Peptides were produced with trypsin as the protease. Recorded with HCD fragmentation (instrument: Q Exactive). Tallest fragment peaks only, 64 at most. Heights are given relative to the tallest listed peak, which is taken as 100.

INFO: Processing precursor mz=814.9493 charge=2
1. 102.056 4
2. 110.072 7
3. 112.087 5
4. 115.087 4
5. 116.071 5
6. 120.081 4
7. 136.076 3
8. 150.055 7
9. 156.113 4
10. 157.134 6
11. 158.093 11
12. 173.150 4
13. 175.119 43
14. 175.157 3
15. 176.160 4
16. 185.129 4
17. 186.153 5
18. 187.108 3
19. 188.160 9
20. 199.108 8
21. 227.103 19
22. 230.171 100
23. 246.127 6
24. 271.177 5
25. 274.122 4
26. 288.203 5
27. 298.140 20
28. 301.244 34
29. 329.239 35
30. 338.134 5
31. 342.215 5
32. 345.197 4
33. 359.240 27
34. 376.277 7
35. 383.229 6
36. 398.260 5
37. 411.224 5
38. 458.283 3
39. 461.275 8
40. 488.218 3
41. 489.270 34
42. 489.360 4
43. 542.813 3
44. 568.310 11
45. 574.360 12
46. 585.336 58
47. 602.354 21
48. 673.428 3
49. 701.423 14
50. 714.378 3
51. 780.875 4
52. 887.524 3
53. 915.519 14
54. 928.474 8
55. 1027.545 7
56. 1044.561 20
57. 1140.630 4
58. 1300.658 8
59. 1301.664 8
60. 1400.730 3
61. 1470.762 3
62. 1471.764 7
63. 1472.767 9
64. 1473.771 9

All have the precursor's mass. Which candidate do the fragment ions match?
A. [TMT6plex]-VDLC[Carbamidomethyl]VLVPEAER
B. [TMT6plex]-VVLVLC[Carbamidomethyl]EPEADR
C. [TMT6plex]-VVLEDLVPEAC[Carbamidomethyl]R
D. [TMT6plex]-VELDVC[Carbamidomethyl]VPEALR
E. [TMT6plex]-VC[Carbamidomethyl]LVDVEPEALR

It is E, [TMT6plex]-VC[Carbamidomethyl]LVDVEPEALR. Matches (b and y ions) = 3 for A, 3 for B, 3 for C, 8 for D and 15 for E.

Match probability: 99%
Fragment assignments: 175.119 = y(1); 288.203 = y(2); 359.240 = y(3); 585.336 = y(5); 714.378 = y(6); 928.474 = y(8); 1027.545 = y(9); 1140.630 = y(10); 1300.658 = y(11); 329.239 = b(1); 489.270 = b(2); 602.354 = b(3); 701.423 = b(4); 915.519 = b(6); 1044.561 = b(7); 158.093 = y(1)-NH3; 271.177 = y(2)-NH3; 342.215 = y(3)-NH3; 568.310 = y(5)-NH3; 301.244 = a(1); 461.275 = a(2); 574.360 = a(3); 673.428 = a(4); 887.524 = a(6); 157.134 = internal-AL-CO; 185.129 = internal-AL; 199.108 = internal-EP-CO; 227.103 = internal-EP; 246.127 = internal-C[Carbamidomethyl]L-CO; 274.122 = internal-C[Carbamidomethyl]L; 298.140 = internal-PEA; 411.224 = internal-PEAL; 488.218 = internal-C[Carbamidomethyl]LVD; 102.056 = E immonium; 112.087 = R-NH3 immonium; 230.171 = whole tag; 1301.664 = y(11) iso1